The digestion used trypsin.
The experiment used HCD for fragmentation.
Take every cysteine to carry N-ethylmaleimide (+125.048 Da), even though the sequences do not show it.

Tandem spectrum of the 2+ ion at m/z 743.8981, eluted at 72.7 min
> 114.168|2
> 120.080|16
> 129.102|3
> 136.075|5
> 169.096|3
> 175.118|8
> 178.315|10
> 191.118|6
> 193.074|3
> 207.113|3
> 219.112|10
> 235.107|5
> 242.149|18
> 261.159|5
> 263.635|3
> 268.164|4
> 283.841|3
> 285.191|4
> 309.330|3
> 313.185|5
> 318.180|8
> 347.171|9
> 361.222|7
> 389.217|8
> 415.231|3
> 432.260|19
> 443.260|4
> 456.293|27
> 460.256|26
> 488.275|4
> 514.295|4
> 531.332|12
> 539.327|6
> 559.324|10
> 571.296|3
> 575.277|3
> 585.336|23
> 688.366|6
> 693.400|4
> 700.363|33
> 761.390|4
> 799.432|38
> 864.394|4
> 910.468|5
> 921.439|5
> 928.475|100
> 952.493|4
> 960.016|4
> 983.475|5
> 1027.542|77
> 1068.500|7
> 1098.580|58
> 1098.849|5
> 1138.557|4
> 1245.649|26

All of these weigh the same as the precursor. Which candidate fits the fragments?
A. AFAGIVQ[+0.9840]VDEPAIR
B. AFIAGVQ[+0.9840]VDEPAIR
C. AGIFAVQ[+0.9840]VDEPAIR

Answer: C, AGIFAVQ[+0.9840]VDEPAIR. The number of matched b and y ions is 12 for A, 11 for B and 14 for C.

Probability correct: 0.99
Assigned peaks: [(928.475, "y8"), (1027.542, "y9"), (1098.580, "y10"), (799.432, "y7"), (700.363, "y6"), (456.293, "y4"), (1245.649, "y11"), (460.256, "b5"), (585.336, "y5"), (432.260, "a5"), (242.149, "b3"), (120.080, "immonium F"), (531.332, "a6"), (559.324, "b6"), (219.112, "internal FA"), (318.180, "internal GIF"), (175.118, "y1"), (389.217, "b4"), (361.222, "a4"), (688.366, "b7"), (191.118, "internal FA-CO"), (261.159, "internal IF"), (910.468, "y8-H2O"), (169.096, "internal PA")]